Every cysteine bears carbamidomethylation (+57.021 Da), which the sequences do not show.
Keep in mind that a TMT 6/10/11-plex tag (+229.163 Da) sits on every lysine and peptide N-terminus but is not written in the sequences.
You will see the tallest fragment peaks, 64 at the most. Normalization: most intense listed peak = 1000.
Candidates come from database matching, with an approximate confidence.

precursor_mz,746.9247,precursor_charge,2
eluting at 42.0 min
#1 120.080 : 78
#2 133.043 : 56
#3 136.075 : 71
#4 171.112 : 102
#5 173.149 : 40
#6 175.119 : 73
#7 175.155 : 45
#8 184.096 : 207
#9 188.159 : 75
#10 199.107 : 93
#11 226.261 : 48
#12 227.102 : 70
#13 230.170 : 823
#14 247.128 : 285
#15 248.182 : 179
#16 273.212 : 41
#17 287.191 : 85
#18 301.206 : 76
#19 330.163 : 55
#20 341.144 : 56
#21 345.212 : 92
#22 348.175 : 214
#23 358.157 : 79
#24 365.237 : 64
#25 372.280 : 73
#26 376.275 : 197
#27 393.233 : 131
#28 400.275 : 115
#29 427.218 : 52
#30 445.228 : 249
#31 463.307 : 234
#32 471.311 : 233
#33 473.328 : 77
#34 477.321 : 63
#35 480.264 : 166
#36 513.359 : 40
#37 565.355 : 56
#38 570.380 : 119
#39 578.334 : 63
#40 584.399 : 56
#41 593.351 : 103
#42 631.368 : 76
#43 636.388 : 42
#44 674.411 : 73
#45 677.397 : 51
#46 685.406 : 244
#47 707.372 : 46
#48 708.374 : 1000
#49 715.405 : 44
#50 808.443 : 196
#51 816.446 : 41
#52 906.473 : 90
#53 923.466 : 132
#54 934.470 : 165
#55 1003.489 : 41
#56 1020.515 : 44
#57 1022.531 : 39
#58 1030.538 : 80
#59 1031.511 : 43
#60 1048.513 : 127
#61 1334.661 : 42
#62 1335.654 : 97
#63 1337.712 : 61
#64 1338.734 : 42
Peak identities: 376.275 [y1]; 463.307 [y2]; 578.334 [y3]; 677.397 [y4]; 808.443 [y5]; 923.466 [y6]; 1022.531 [y7]; 287.191 [b1]; 400.275 [b2]; 471.311 [b3]; 570.380 [b4]; 685.406 [b5]; 816.446 [b6]; 1030.538 [b8]; 372.280 [a2]; 230.170 [whole tag]
Best candidate: GLAVN(deam)MVDSK
Conf.: 99%
Theoretical neutral mass: 1491.8373 Da
Precursor mass error: -1.6 ppm
Backbone bonds with an ion: 9 of 9
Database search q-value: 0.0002
Measured neutral mass: 1491.835 Da

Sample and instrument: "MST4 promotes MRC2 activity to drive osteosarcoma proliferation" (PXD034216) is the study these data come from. The sample was obtained from Homo sapiens. Experimental condition: strain: SaOS-2; material: osteosarcoma cells; tmt mix: MST4 overexpression and empty vector control, three replicates each. Enzymatic digestion was performed using trypsin. Recorded with HCD fragmentation (instrument: Orbitrap Fusion).